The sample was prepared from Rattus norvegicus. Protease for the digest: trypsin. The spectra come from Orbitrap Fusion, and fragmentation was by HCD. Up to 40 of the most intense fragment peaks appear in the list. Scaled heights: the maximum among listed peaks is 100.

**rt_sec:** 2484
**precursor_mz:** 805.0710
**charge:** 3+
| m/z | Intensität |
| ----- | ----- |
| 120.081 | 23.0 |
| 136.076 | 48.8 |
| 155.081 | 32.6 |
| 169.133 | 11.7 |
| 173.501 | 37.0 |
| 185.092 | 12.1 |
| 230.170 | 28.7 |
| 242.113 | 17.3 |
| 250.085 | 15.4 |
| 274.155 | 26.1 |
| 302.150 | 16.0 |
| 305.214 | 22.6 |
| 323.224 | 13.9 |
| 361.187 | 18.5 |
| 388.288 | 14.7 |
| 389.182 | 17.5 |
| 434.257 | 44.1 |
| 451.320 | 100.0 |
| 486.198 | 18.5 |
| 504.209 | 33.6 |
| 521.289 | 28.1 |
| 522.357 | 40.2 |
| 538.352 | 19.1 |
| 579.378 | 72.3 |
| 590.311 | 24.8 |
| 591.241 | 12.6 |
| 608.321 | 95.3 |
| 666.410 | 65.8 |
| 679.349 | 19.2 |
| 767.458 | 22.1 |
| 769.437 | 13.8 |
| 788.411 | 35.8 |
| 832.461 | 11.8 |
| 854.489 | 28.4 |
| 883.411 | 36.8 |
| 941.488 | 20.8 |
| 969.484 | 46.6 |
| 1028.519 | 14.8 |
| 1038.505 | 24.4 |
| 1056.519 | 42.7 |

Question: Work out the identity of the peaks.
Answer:
- 451.32: y1+ +K(tmtpro)
- 522.36: y2+ +A
- 579.38: y3+ +G
- 666.41: y4+ +S
- 767.46: y5+ +T
- 854.49: y6+ +S
- 679.35: y11++
- 434.26: b1+ +(tmtpro)-E
- 521.29: b2+ +S
- 608.32: b3+ +S
- 969.48: b6+ +PTY
- 1056.52: b7+ +S
- 590.31: b3-H2O+
- 788.41: b5-H2O+
- 1038.51: b7-H2O+
- 941.49: a6+
- 1028.52: a7+
- 155.08: internal PG
- 185.09: internal SP
- 242.11: internal SPG
- 302.15: internal PGF
- 389.18: internal SPGF
- 504.21: internal PGFSD
- 591.24: internal PGFSDS
- 120.08: Imm-F
- 136.08: Imm-Y
- 305.21: cleaved tag

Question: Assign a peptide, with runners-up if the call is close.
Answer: {"(tmtpro)-ESSPTYSPGFSDSTSGAK(tmtpro)": "99%"}